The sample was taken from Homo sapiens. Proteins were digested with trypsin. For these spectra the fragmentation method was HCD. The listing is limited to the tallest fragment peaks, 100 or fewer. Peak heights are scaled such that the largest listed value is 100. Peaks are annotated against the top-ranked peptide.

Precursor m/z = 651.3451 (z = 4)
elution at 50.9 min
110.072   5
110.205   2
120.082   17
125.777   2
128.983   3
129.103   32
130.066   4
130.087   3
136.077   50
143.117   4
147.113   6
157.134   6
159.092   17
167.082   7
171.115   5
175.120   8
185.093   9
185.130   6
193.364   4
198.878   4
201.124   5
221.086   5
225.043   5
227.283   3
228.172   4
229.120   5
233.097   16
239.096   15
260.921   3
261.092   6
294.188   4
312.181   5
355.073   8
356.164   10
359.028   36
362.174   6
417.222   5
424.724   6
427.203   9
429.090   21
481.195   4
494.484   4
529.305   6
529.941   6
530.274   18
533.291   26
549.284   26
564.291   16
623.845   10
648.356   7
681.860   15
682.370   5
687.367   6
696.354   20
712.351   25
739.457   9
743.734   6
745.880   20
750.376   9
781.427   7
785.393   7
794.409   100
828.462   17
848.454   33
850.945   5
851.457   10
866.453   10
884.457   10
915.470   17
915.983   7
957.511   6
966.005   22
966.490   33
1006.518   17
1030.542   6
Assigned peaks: 175.120 = y1; 417.222 = y3; 564.291 = y4; 750.376 = y5; 623.845 = y9^2+; 745.880 = y11^2+; 794.409 = y12^2+; 529.941 = y12^3+; 850.945 = y13^2+; 915.470 = y14^2+; 966.005 = y15^2+; 743.734 = y18^3+; 781.427 = y19^3+; 261.092 = b2; 785.393 = y12-18^2+; 356.164 = b3-18; 427.203 = b4-18; 884.457 = b8-18; 233.097 = a2; 120.082 = immonium F; 159.092 = immonium W
Proposed peptide: EMLAVKTELPEDRIQVWFQNR
ID confidence: 0.99
Close rivals: none in contention
Chemical formula: C116H184N32O34S | Calculated mass: 2601.3373 Da | From protein: Visual system homeobox 1 (VSX1, Q9NZR4) | Protein positions: 195-215 | Protein's organism: Homo sapiens | Neutral mass: 2601.351 Da | Residues the ladder does not order: E1-M2, A4-K6, E11-D12, R13-V16, Q19-N20